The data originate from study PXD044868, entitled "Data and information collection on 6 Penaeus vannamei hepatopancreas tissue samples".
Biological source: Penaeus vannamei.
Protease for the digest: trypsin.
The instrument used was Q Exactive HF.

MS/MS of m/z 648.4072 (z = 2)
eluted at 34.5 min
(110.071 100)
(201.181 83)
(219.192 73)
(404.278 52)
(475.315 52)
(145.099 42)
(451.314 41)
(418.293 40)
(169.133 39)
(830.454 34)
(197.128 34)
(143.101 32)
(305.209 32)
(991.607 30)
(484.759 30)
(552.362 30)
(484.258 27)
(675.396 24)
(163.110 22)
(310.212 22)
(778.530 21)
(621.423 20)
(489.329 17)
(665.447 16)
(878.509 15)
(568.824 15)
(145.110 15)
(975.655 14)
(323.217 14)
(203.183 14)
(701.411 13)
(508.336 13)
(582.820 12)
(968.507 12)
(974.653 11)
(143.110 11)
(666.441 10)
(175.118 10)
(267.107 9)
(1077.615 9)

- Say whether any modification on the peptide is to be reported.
  Yes, an iTRAQ 8-plex tag on the N-terminus and an iTRAQ 8-plex tag on K7.

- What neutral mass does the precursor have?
  Taking the proton mass 1.00728 off the m/z and then multiplying by 2 gives 1294.800 Da.

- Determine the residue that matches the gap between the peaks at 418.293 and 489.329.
  The observed gap, 71.036, agrees with the residue mass of alanine (A), 71.037.

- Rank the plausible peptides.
  [iTRAQ8plex]-LAADIGK[iTRAQ8plex] (99%)

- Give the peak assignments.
  305.209 tag ion | 418.293 b1 | 451.314 y1 | 489.329 b2 | 508.336 y2 | 621.423 y3 | 675.396 b4 | 878.509 y6

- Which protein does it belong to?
  ADP/ATP translocase (LVANT2, G1FEX1), residues 143 to 149; it is shared, with other genes numbering 2.

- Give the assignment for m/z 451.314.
  m/z 451.314 is y1: the last residue (K), charge 1+.